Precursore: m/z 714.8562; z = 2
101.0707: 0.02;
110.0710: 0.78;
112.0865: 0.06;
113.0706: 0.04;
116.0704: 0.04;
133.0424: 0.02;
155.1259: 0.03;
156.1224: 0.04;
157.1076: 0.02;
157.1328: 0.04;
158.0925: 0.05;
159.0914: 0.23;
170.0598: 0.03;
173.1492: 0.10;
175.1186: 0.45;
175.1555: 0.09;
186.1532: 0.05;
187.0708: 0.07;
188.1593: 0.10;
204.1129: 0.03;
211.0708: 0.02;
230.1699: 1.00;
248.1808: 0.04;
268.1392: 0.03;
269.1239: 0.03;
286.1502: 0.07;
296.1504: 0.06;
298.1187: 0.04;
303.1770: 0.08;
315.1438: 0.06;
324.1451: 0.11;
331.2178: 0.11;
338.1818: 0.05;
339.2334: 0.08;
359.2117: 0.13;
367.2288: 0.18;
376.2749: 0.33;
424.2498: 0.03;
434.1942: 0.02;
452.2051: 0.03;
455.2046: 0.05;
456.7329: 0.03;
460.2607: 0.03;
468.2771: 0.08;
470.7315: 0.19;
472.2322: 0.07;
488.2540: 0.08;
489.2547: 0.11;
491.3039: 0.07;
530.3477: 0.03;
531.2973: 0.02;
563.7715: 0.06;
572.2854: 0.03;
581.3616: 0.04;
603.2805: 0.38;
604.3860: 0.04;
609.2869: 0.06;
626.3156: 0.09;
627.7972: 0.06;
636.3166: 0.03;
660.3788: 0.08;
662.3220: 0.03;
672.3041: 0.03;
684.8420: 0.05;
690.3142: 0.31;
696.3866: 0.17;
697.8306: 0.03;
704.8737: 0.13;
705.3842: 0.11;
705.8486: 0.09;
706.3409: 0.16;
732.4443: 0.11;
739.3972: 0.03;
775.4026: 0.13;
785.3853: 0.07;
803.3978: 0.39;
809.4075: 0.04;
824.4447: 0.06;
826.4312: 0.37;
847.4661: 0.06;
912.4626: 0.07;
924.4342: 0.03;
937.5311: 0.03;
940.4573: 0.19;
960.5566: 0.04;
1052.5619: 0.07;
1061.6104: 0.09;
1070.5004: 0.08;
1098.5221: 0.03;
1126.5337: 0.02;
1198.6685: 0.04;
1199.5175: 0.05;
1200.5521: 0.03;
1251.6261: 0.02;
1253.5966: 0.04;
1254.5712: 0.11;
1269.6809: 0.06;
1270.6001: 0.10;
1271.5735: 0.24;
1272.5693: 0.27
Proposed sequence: [TMT6plex]-EEDSIHWQR
Certainty: 99%
Lower-ranked matches: none in contention
Modifications: a TMT 6/10/11-plex tag on the N-terminus
Monoisotopic mass: 1427.6996 Da
Error: -1.2 ppm
Explained intensity: 62%
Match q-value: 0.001
Neutral mass: 1427.698 Da
Residues the ladder does not order: none
Peak identities: 175.1186 y1, 303.1770 y2, 489.2547 y3, 626.3156 y4, 739.3972 y5, 826.4312 y6, 1070.5004 y8, 359.2117 b1, 488.2540 b2, 603.2805 b3, 690.3142 b4, 803.3978 b5, 940.4573 b6, 470.7315 b6++, 1126.5337 b7, 563.7715 b7++, 627.7972 b8++, 157.1076 y1-H2O, 158.0925 y1-NH3, 286.1502 y2-NH3, 472.2322 y3-NH3, 609.2869 y4-NH3, 809.4075 y6-NH3, 924.4342 y7-NH3, 672.3041 b4-H2O, 785.3853 b5-H2O, 331.2178 a1, 460.2607 a2, 662.3220 a4, 775.4026 a5, 912.4626 a6, 705.8486 prec-H2O++, 706.3409 prec-NH3++, 296.1504 int. HW-CO, 315.1438 int. WQ, 324.1451 int. HW, 338.1818 int. SIH, 452.2051 int. HWQ, 101.0707 imm(Q), 110.0710 imm(H), 112.0865 imm(R-NH3), 159.0914 imm(W), 230.1699 tag ion

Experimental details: The sample was taken from Canis lupus. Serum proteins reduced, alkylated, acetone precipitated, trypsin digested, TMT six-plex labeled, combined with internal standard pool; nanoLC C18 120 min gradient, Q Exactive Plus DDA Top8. Recorded for this sample: material: serum. The peptides come from proteins digested with trypsin.